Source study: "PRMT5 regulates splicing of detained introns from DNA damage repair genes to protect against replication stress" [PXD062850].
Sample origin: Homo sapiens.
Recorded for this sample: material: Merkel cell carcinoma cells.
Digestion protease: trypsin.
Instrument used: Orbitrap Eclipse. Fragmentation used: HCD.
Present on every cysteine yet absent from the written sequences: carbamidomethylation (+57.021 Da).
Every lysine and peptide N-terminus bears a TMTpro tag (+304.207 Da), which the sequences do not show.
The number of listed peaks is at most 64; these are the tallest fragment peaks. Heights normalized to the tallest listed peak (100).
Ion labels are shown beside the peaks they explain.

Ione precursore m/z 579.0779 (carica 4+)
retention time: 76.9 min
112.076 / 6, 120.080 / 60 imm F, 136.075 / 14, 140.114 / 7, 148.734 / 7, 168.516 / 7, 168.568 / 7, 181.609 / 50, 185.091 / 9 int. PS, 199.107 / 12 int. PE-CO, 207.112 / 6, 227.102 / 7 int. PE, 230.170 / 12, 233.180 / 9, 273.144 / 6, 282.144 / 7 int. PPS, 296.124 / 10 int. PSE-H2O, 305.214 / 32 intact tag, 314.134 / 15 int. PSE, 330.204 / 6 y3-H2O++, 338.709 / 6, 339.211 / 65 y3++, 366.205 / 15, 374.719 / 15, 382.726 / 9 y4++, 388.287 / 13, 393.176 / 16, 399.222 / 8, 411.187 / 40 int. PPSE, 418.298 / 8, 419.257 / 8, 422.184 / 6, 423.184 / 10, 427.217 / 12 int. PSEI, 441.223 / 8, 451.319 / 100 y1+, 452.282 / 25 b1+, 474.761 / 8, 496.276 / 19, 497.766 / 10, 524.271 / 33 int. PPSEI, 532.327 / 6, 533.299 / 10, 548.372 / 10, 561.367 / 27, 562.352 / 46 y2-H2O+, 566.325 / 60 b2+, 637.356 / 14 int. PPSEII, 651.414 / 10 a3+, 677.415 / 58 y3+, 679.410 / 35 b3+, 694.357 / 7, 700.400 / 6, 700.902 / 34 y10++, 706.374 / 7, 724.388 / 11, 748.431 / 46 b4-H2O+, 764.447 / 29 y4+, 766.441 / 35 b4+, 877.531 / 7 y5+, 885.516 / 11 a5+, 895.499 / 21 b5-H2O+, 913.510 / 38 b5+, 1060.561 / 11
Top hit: FNLSFPPSEIISPEK
Confidence: confident, 99%
Modified residues: only the fixed ones
Error: -3.8 ppm
Explained intensity: 70%
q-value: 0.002
Measured neutral mass: 2312.282 Da
Order taken from the database: P6-I10, P13-E14